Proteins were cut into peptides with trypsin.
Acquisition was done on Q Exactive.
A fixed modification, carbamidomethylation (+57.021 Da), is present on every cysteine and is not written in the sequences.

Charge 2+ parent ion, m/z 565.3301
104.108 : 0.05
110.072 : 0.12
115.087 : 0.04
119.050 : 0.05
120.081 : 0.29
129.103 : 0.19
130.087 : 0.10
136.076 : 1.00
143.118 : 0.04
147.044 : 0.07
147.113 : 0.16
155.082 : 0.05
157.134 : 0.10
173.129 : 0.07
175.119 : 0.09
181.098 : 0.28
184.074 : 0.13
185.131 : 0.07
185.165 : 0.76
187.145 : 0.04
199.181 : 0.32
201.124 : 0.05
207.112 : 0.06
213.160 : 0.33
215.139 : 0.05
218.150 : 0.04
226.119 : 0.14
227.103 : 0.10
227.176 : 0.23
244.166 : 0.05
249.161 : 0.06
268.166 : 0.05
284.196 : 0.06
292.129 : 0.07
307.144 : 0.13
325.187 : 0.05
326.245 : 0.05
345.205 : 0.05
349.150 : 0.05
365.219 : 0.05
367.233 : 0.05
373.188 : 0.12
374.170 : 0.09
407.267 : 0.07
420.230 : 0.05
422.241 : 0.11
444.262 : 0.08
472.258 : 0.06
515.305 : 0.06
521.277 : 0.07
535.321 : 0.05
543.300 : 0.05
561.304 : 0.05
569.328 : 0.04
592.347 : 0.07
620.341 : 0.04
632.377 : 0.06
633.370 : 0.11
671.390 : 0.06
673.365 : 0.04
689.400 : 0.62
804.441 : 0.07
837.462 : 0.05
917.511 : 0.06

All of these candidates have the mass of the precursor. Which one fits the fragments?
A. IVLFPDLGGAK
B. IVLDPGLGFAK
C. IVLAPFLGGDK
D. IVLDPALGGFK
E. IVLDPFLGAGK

B
Matched fragment ions of the b and y series: 6 for A, 12 for B, 5 for C, 8 for D and 8 for E.

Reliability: fairly high, 90%
Identified fragments:
imm(F): 120.08
y1-18: 129.10
y1-17: 130.09
y1: 147.11
a2: 185.17
y2-17: 201.12
b2: 213.16
y2: 218.15
y5^2: 268.17
internal PGLG: 325.19
b3: 326.25
y7^2: 345.21
y3: 365.22
y4: 422.24
internal PGLGF: 472.26
y5: 535.32
y6: 592.35
y7: 689.40
y9: 917.51